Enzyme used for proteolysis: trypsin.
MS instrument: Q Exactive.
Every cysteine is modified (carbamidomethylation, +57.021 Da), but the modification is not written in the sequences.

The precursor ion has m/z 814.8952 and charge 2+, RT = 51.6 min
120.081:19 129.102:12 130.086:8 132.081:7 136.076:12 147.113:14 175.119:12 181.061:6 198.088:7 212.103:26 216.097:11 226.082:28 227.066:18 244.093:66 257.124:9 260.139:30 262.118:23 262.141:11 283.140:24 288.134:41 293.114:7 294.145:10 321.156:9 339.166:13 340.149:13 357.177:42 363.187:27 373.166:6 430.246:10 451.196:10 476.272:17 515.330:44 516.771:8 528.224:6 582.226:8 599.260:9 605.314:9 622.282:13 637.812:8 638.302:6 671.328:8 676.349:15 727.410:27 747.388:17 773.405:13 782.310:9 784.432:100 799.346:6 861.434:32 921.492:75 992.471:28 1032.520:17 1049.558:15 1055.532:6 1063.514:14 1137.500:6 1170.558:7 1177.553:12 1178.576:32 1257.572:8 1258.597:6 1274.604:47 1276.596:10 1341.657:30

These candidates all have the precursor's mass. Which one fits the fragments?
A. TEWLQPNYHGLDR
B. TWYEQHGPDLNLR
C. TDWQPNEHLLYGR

Candidate B.

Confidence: 99%
Assignments: [(136.076, "Y immonium"), (175.119, "y1"), (260.139, "a2"), (288.134, "b2"), (451.196, "b3"), (515.330, "y4"), (516.771, "y9-NH3(2+)"), (671.328, "y11(2+)"), (727.410, "y6"), (784.432, "y7"), (921.492, "y8"), (1032.520, "y9-NH3"), (1049.558, "y9"), (1341.657, "y11")]